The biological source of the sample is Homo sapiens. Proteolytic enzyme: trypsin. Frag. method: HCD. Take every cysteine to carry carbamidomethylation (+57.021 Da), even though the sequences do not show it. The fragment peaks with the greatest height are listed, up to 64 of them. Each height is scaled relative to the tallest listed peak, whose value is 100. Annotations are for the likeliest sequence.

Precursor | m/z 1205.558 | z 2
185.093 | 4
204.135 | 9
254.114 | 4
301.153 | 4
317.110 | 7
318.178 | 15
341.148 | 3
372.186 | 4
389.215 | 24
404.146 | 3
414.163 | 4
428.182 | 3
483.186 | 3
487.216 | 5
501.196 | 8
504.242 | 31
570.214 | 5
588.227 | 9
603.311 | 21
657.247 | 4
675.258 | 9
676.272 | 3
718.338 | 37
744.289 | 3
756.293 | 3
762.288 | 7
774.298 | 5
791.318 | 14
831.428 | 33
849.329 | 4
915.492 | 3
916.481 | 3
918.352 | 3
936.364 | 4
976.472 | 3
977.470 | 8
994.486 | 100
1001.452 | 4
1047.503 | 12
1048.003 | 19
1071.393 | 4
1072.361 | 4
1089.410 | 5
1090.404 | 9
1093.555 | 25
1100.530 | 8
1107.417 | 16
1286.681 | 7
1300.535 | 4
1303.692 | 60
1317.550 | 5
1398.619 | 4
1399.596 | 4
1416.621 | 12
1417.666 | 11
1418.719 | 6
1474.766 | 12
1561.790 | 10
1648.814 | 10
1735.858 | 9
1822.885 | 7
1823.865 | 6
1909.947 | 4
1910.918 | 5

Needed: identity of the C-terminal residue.
Lysine (K)

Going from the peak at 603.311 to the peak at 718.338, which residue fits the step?
The separation is 115.027, consistent with aspartate (D) at residue mass 115.027.

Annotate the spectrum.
{"185.093": "internal PS", "204.135": "y2", "301.153": "y3-NH3", "317.110": "b4", "318.178": "y3", "372.186": "y4-NH3", "389.215": "y4", "414.163": "b5", "483.186": "b6-H2O", "487.216": "y5-NH3", "501.196": "b6", "504.242": "y5", "570.214": "b7-H2O", "588.227": "b7", "603.311": "y6", "657.247": "b8-H2O", "675.258": "b8", "718.338": "y7", "744.289": "b9-H2O", "762.288": "b9", "831.428": "y8", "849.329": "b10", "918.352": "b11-H2O", "936.364": "b11", "976.472": "y9-H2O", "977.470": "y9-NH3", "994.486": "y9", "1047.503": "y21 2+", "1048.003": "y21 2+ iso1", "1089.410": "b13-H2O", "1090.404": "b13-NH3", "1093.555": "y10", "1107.417": "b13", "1300.535": "b15-NH3", "1303.692": "y12", "1317.550": "b15", "1398.619": "b16-H2O", "1399.596": "b16-NH3", "1416.621": "b16", "1474.766": "y14", "1561.790": "y15", "1648.814": "y16", "1735.858": "y17", "1822.885": "y18"}

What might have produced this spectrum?
GSGDPSSSSSSGNPLVYLDVDANGK
Certainty: 99%

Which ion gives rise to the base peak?
What appears at m/z 994.486 is y9, namely the last 9 residues (YLDVDANGK), charge 1+.

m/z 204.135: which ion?
The identity of the m/z 204.135 peak is y2: the last 2 residues (GK), charge 1+.